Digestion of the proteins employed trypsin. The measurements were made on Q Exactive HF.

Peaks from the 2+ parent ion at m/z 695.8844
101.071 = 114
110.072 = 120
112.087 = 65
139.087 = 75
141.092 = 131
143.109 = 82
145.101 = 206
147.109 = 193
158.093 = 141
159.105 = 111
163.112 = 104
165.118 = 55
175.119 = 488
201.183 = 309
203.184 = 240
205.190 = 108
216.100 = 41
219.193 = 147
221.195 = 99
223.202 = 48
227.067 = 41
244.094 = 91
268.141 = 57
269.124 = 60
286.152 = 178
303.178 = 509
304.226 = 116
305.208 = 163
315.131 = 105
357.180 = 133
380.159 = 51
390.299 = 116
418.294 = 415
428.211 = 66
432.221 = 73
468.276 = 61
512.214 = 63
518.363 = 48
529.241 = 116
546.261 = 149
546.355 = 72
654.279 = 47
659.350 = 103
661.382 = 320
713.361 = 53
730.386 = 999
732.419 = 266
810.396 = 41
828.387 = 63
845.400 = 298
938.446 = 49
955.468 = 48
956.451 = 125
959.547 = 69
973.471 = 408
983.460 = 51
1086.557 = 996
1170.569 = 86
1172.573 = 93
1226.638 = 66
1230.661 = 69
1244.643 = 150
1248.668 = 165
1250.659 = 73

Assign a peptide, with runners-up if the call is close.
(+304.21)-LQN(+0.98)ALNEQR (0.99)

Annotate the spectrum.
Q immonium (101.071); R-NH3 immonium (112.087); y1-NH3 (158.093); y1 (175.119); QN(+0.98)-CO internal (216.100); QN(+0.98) internal (244.094); y2-NH3 (286.152); y2 (303.178); QN(+0.98)A internal (315.131); y6-NH3^2 (357.180); a1 (390.299); b1 (418.294); QN(+0.98)AL internal (428.211); y3 (432.221); a2 (518.363); y4-NH3 (529.241); y4 (546.261); b2 (546.355); y5 (659.350); b3 (661.382); y6-NH3 (713.361); y6 (730.386); b4 (732.419); y7-NH3 (828.387); y8-H2O (955.468); y8-NH3 (956.451); b6 (959.547); y8 (973.471)

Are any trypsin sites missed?
It has none.

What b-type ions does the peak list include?
b1, b2, b3, b4 and b6.

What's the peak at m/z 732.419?
Identity of m/z 732.419: b4 - the first 4 residues (LQNA), charge 1+.

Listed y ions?
y1, y2, y3, y4, y5, y6 and y8.